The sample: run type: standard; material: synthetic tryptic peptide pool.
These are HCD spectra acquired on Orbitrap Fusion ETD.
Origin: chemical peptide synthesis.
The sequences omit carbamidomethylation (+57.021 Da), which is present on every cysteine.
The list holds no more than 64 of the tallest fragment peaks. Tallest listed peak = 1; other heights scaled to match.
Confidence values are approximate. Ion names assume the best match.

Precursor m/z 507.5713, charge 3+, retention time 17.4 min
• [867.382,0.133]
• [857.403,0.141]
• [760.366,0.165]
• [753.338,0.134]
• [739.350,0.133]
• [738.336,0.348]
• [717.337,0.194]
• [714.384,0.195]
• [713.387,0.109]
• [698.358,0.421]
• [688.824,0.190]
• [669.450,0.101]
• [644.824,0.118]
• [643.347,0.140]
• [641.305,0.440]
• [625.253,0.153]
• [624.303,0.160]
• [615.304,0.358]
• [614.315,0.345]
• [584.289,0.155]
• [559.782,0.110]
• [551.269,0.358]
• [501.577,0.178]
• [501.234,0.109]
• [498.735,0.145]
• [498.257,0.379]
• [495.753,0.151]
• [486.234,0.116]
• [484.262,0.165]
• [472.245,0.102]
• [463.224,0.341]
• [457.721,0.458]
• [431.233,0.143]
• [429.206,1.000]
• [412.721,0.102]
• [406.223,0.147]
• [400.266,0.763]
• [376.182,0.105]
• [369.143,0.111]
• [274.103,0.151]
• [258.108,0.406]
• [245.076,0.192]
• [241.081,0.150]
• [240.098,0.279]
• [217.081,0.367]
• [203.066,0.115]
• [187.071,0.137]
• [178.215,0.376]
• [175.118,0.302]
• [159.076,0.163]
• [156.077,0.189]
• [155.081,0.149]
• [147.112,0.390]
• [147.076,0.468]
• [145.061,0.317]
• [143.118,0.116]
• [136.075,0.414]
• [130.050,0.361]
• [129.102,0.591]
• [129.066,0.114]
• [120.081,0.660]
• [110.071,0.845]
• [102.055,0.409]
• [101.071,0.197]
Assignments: 147.112 -> y1, 400.266 -> y3, 643.347 -> y5, 714.384 -> y6, 431.233 -> y7^2, 495.753 -> y8^2, 559.782 -> y9^2, 624.303 -> y10^2, 688.824 -> y11^2, 717.337 -> y12^2, 145.061 -> b2, 274.103 -> b3, 129.102 -> y1-H2O, 551.269 -> y9-NH3^2, 615.304 -> y10-H2O^2, 101.071 -> Imm-Q, 102.055 -> Imm-E, 120.081 -> Imm-F
Possible sequences:
1. SGEEQEFAQDPRK - very high
PTMs: none | Calculated mass: 1519.6903 Da | Precursor error: +1.2 ppm | Explained intensity: 32% | Backbone bonds with an ion: 10 of 12 | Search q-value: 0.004 | Neutral mass: 1519.692 Da | Termini: one end was not made by the enzyme